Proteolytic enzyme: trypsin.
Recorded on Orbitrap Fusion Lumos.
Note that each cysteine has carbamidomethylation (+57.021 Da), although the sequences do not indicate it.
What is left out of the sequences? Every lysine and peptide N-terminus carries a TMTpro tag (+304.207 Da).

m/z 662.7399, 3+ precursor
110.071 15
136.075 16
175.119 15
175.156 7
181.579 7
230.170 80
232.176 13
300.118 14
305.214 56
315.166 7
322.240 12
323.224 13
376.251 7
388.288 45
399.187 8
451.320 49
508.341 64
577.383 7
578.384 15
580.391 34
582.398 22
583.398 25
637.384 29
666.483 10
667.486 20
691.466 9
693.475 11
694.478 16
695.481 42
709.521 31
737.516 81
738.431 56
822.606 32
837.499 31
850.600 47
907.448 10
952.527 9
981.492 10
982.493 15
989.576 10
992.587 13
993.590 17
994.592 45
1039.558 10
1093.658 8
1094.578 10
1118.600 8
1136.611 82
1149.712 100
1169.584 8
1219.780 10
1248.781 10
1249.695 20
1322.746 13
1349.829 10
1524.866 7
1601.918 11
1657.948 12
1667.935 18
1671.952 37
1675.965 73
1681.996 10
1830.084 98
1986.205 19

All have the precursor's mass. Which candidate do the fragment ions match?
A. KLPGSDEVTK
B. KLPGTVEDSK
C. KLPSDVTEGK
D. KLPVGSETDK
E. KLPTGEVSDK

C. Totals of matched b and y ions: 6 for A, 6 for B, 14 for C, 6 for D and 6 for E.

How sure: confident, 99%
Peak identities:
300.118	int. PSD
305.214	tag ion
399.187	int. PSDV
451.320	y1
508.341	y2
637.384	y3
709.521	a1
737.516	b1
738.431	y4
822.606	a2
837.499	y5
850.600	b2
952.527	y6
1039.558	y7
1118.600	y8-H2O
1136.611	y8
1149.712	b5
1248.781	b6
1249.695	y9
1349.829	b7
1986.205	p